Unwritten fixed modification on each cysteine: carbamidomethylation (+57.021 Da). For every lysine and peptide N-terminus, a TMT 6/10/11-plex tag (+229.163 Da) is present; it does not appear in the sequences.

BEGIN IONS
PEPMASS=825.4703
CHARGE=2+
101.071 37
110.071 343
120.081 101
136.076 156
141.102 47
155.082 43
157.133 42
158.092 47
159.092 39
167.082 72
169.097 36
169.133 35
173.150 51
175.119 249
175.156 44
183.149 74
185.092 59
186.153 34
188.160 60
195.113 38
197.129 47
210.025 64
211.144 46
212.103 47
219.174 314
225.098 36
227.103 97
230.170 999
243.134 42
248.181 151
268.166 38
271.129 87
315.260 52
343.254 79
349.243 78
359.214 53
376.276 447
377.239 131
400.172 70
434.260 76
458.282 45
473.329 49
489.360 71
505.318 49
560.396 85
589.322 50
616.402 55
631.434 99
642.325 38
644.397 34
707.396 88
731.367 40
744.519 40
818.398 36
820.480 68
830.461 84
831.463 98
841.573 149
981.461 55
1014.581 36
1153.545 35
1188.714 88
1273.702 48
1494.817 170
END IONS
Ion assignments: imm F (120.081), intact tag (230.170), internal GPI (268.166), a1 (349.243), y1 (376.276), b1 (377.239), b2 (434.260), y2 (505.318), a4 (616.402), b4 (644.397), y4 (707.396), y5 (820.480), b6 (830.461), b8 (1014.581), y10 (1273.702)
What it could be: {"FGPIADIAMEK": "99%"}
Molecular formula: C70[13C]8H126N14[15N]2O20S | Precursor mass error: -0.2 ppm | Matched intensity: 38% | Cleavages seen: 8 of 10 | Source protein: Tight junction protein 2 (TJP2, Q9UDY2) | Position in protein: 736-746 | Measured neutral mass: 1648.926 Da

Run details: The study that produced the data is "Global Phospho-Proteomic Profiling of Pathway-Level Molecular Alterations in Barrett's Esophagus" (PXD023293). The analysed material came from Homo sapiens. Experimental condition: material: esophageal biopsy; multiplexed: Barrett's esophagus, paired adjacent normal and non-Barrett's control biopsies. Peptides were produced with trypsin as the protease. Instrument for these spectra: Q Exactive HF-X. Fragment peaks have been charge-reduced to 1+ wherever their charge could be determined.